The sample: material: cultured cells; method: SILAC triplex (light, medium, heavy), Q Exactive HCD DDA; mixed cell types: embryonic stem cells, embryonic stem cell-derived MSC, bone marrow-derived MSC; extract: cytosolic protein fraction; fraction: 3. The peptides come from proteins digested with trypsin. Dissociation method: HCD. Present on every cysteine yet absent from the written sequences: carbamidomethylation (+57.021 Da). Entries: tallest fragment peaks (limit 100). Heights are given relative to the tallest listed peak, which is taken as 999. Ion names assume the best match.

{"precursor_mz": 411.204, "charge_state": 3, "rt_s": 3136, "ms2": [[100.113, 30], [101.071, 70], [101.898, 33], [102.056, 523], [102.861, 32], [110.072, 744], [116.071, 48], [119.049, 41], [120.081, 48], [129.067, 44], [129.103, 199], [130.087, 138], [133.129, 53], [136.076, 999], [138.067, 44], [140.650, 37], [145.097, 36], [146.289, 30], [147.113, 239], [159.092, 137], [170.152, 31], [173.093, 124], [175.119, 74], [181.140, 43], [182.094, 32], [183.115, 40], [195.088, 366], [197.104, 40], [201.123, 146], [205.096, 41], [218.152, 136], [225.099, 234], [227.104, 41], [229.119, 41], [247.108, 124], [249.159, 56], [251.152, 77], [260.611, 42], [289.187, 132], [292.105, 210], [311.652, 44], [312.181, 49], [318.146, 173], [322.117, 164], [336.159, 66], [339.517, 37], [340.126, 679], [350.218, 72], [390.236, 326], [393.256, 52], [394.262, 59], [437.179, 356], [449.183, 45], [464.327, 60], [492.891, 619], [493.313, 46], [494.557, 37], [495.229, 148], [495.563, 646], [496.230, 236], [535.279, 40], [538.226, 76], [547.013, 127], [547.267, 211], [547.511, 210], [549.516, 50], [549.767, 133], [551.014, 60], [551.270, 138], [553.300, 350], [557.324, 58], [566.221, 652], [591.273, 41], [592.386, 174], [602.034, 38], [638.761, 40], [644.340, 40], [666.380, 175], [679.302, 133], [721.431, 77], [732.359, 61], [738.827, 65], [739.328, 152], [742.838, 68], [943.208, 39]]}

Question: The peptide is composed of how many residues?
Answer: Its length is 11 residues.

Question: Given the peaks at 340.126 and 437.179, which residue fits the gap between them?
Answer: Gap 97.053: proline (P), residue mass 97.053.

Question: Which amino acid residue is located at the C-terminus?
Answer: That is lysine (K).

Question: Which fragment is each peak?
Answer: y1 +K = 147.11, y2 +A = 218.15, y3 +A = 289.19, y3++ = 145.10, y4 +T = 390.24, y5 +Y = 553.30, y6 +L = 666.38, b2 +HS = 225.10, b3 +D = 340.13, b4 +P = 437.18, b5 +E = 566.22, b6 +L = 679.30, y1-H2O = 129.10, y1-NH3 = 130.09, y2-NH3 = 201.12, b3-H2O = 322.12, a2 = 197.10, a5 = 538.23, TA internal = 173.09, PE internal = 227.10, YTA-H2O internal = 318.15, YTA internal = 336.16, immonium E = 102.06, immonium H = 110.07, immonium Y = 136.08

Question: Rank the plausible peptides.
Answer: HSDPELYTAAK
Certainty: 0.99

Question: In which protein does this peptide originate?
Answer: Kelch repeat and BTB domain-containing protein 4 (KBTBD4, Q9NVX7), residues 173 to 183.

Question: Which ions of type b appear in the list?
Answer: b2, b3, b4, b5 and b6.

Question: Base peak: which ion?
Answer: m/z 136.076 = immonium Y; the immonium ion of tyrosine.